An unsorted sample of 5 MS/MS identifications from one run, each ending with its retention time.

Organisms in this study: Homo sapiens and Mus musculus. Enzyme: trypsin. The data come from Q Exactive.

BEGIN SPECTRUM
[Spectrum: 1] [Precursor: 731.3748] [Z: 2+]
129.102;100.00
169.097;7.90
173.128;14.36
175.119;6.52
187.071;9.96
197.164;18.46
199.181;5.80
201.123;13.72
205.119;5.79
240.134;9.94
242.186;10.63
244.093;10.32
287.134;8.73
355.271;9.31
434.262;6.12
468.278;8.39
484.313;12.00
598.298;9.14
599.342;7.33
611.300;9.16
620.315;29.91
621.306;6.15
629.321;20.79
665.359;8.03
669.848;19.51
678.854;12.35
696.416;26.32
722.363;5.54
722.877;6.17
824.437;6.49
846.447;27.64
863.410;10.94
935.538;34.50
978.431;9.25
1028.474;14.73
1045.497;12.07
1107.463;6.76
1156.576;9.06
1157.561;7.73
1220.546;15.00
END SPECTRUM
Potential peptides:
- KIIEN[+0.9840]GENEKTVS	confident, 99%
Fragment annotation: 205.119 y2; 242.186 b2; 355.271 b3; 434.262 y4; 484.313 b4; 599.342 b5; 620.315 b11-H2O^2; 629.321 b11^2; 669.848 b12-H2O^2; 678.854 b12^2; 722.363 prec-H2O^2; 863.410 y8; 978.431 y9; 1028.474 b9; 1107.463 y10; 1156.576 b10; 1220.546 y11
Elution time: 42.5 minutes

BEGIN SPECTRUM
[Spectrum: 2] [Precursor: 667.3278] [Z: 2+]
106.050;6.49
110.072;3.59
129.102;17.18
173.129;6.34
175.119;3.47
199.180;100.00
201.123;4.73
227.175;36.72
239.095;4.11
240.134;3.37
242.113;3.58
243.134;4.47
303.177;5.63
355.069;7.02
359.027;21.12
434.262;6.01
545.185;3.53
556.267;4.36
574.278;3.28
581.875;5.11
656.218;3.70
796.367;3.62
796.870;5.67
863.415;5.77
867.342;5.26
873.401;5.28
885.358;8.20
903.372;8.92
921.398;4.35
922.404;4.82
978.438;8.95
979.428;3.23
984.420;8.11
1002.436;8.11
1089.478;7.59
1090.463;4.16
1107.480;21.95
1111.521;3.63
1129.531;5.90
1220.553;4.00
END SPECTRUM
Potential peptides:
- IIEN[+0.9840]GENEKTVS	confident, 98%
Fragment annotation: 106.050 y1; 173.129 internal TV-CO; 199.180 a2; 201.123 internal TV; 227.175 b2; 243.134 internal IE; 434.262 y4; 556.267 b10-H2O^2; 863.415 y8; 978.438 y9; 1089.478 y10-H2O; 1090.463 y10-NH3; 1107.480 y10; 1111.521 b10-H2O; 1129.531 b10; 1220.553 y11
Elution time: 47.8 minutes

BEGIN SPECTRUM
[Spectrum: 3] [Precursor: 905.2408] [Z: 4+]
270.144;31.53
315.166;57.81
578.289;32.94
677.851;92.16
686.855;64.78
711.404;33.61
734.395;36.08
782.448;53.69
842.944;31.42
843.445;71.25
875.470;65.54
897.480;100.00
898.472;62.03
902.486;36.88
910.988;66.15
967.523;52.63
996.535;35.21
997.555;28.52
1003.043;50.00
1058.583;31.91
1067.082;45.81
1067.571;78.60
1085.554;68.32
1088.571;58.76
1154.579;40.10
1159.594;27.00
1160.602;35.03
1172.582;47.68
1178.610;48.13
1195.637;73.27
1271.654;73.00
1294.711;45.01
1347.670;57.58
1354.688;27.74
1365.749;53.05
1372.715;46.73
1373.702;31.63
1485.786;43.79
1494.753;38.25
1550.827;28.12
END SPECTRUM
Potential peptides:
- SLEDALRQTASVTLQAIAAQNAAVQAVN[+0.9840]AHSNILK	confident, 98%
Fragment annotation: 315.166 internal SNI; 578.289 b11-NH3^2; 677.851 b13-H2O^2; 686.855 b13^2; 711.404 y6; 734.395 b14-H2O^2; 782.448 y7; 842.944 b16^2; 875.470 y17^2; 897.480 y8; 902.486 y27^3; 910.988 y18^2; 967.523 y19^2; 996.535 y9; 1003.043 y20^2; 1058.583 y31^3; 1067.082 y21^2; 1067.571 y10; 1085.554 b10; 1154.579 b11-H2O; 1172.582 b11; 1178.610 y11-NH3; 1195.637 y11; 1271.654 b12; 1294.711 y12; 1354.688 b13-H2O; 1365.749 y13; 1372.715 b13; 1485.786 b14; 1550.827 y15
Elution time: 139.6 minutes

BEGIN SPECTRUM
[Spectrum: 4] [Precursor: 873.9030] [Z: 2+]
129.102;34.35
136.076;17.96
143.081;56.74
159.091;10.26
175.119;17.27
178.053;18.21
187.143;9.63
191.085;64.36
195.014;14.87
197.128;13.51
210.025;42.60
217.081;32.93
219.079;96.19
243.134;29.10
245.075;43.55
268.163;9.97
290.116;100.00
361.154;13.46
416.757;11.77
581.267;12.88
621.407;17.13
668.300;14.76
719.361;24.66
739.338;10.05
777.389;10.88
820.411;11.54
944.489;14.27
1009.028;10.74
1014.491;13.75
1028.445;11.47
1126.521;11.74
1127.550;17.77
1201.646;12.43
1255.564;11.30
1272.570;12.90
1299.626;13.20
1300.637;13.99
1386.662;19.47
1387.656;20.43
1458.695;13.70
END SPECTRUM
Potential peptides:
- SMAASGN[+0.9840]LGHTPFVDEL	probable, 95%
Fragment annotation: 143.081 internal AA; 191.085 a2; 217.081 internal DE-CO; 219.079 b2; 243.134 y2-H2O; 245.075 internal DE; 290.116 b3; 361.154 b4; 719.361 y6; 820.411 y7; 1014.491 y9; 1028.445 b11; 1272.570 b13; 1299.626 y12; 1300.637 y12+i; 1386.662 y13; 1387.656 y13+i
Elution time: 132.6 minutes

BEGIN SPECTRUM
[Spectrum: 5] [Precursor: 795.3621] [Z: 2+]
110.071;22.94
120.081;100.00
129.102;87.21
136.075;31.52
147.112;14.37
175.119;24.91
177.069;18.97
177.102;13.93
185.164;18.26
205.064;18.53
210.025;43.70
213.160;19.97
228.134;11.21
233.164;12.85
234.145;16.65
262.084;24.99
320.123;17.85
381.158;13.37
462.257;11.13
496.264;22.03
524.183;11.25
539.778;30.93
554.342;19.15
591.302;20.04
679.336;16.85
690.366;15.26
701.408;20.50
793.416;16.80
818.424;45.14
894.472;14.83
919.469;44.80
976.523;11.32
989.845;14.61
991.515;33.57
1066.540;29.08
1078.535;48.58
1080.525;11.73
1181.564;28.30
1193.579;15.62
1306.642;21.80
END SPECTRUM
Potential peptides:
- TCGFDFTGAVEDISK	confident, 99%
Fragment annotation: 120.081 imm F; 129.102 y1-H2O; 147.112 y1; 177.069 a2; 205.064 b2; 228.134 internal GAV; 234.145 y2; 262.084 b3; 320.123 internal GFD; 462.257 y4; 524.183 b5; 591.302 y5; 690.366 y6; 818.424 y8; 919.469 y9; 1066.540 y10; 1181.564 y11
Elution time: 131.9 minutes